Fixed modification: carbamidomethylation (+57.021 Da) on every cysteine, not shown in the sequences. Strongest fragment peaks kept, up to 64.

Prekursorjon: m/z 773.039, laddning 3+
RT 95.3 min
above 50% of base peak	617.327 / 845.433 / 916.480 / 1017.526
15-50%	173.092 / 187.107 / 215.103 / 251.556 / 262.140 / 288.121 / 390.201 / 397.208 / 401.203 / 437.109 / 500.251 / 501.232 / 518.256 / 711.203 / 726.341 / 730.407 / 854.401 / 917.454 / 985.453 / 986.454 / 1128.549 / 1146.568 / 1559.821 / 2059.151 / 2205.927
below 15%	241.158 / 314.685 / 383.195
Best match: VDVSLNNGADWETADLVQQDK
Chance of being right: 0.99
Other contenders: none close
Elemental formula: C98H153N27O38
Cleavages seen: 12 of 20
From protein: Sulfite oxidase (RvY_08214, A0A1D1V7T1)
Protein positions: 297-317
Species: Ramazzottius varieornatus
Observed mass: 2316.095 Da
Order not shown by the fragments: V1-D2, V3-S4, L5-D10, D20-K21
Annotation:
262.140	y2 +DK
390.201	y3 +Q
518.256	y4 +Q
617.327	y5 +V
730.407	y6 +L
845.433	y7 +D
916.480	y8 +A
1017.526	y9 +T
1146.568	y10 +E
215.103	b2 +VD
401.203	b4 +VS
985.453	b10
500.251	y4-18
501.232	y4-17
1128.549	y10-18
383.195	b4-18
187.107	a2
173.092	internal TA
288.121	internal TAD

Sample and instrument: Species listed for the study: Ramazzottius varieornatus and Hypsibius exemplaris. Sample details: material: storage cells; treatment: starved 48 h. Proteolytic enzyme: trypsin. Tandem mass spectra were obtained on Orbitrap Exploris 480 by means of HCD fragmentation.